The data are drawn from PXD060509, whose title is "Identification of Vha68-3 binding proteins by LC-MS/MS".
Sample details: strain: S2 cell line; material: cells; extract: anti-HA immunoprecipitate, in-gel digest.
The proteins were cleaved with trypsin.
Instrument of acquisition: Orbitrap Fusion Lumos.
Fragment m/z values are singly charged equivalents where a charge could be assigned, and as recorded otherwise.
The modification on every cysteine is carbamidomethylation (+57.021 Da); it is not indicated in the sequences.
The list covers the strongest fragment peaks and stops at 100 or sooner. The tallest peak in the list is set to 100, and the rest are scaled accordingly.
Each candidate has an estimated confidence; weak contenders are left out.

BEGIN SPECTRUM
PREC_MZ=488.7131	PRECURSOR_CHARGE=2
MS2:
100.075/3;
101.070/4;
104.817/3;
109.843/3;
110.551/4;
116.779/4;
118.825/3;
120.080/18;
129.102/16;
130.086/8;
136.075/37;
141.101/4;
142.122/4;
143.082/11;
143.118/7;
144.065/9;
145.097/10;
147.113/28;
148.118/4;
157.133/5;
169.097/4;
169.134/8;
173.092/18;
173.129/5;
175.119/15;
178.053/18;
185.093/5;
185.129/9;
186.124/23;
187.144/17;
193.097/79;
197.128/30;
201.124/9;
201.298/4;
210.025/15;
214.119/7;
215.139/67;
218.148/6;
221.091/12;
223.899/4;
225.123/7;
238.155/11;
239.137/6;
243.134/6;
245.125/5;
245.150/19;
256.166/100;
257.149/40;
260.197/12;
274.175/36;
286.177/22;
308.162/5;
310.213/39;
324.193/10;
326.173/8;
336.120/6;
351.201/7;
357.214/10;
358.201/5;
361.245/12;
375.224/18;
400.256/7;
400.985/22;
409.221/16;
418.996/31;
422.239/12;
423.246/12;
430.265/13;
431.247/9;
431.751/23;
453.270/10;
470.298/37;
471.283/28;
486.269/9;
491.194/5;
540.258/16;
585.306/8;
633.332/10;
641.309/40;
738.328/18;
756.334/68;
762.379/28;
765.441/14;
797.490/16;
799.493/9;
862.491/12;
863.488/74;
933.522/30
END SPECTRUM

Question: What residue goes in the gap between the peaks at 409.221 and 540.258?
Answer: The residue mass of methionine (M) is 131.040, which matches the gap of 131.037.

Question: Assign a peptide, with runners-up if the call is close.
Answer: GYDTMFSR
ID confidence: probable, 95%
Competing matches: nothing close

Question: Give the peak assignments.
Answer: 175.119 y1; 409.221 y3; 540.258 y4; 641.309 y5; 756.334 y6; 221.091 b2; 336.120 b3; 245.125 y2-NH3; 738.328 y6-H2O; 193.097 a2; 120.080 imm(F); 136.075 imm(Y)

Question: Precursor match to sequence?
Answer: Using the theoretical m/z of 488.7133, one obtains an error of -0.4 ppm.